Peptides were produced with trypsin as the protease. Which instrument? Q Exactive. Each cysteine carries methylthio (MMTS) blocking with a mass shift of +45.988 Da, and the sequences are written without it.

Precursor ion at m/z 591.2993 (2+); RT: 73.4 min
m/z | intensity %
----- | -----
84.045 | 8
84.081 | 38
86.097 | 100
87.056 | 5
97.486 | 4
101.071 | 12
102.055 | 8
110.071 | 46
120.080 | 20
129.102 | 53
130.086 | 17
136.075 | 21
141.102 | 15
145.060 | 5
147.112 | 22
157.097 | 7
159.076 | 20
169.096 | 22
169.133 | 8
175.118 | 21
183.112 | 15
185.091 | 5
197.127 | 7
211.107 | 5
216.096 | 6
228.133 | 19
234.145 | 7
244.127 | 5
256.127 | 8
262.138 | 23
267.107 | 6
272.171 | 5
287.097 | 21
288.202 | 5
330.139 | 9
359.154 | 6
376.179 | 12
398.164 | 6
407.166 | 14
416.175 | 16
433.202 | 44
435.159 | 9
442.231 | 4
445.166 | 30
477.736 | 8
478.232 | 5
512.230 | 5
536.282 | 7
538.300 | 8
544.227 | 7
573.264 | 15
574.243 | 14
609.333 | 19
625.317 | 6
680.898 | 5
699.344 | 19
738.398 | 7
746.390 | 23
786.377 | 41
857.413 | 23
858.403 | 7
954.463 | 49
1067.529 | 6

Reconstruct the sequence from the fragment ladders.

Charge 2+ and m/z 591.2993 put the neutral mass of the precursor at 1180.584 Da.

Take water plus a proton (19.018) as the start and read the y series from the C-terminus:
y1 175.118: +156.100 = R
y2 272.171: +97.053 = P
y4 536.282: +264.111 = a gap that could be T + Y
y5 699.344: +163.062 = Y
y6 786.377: +87.033 = S
y7 857.413: +71.036 = A
y8 954.463: +97.050 = P
Remainder from the last y ion to MH+: 227.13 = a gap that could be A + R, or L/I + N, or Q + V

Together the steps give {227.13}PASY{264.111}PR, with each open stretch written as its mass.

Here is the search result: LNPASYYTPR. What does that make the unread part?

LN weighs 227.127, for the gap of 227.13.
YT weighs 264.111, for the gap of 264.111.
The peptide's calculated mass is 1180.588 Da.

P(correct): 99%
Explained peaks:
86.097,immonium L/I
87.056,immonium N
136.075,immonium Y
175.118,y(1)
211.107,b(2)-NH3
228.133,b(2)
256.127,PAS internal
272.171,y(2)
477.736,y(8)++
536.282,y(4)
699.344,y(5)
786.377,y(6)
857.413,y(7)
954.463,y(8)